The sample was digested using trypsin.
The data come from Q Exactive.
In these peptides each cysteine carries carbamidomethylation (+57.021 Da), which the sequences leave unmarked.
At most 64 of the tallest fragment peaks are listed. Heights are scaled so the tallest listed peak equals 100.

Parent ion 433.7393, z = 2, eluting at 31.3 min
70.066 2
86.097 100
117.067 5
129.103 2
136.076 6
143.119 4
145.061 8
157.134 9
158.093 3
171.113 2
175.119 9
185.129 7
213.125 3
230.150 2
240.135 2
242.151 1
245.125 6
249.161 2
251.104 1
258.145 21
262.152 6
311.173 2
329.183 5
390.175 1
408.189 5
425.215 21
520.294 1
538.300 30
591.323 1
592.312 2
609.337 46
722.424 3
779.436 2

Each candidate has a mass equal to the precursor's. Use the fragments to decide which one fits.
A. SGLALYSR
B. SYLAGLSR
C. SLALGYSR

SGLALYSR, option A. Matched ions (b and y): 10 for A, 4 for B and 4 for C.

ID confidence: very strong
Fragment annotation:
L/I immonium	86.097
a2	117.067
Y immonium	136.076
int GL-CO	143.119
b2	145.061
int LA-CO	157.134
y1-NH3	158.093
int GL	171.113
y1	175.119
int LA	185.129
a3	230.150
b3-H2O	240.135
int GLA	242.151
y2-NH3	245.125
int YS	251.104
b3	258.145
y2	262.152
b4-H2O	311.173
b4	329.183
y3-NH3	408.189
y3	425.215
y4-H2O	520.294
y4	538.300
y5-H2O	591.323
y5-NH3	592.312
y5	609.337
y6	722.424
y7	779.436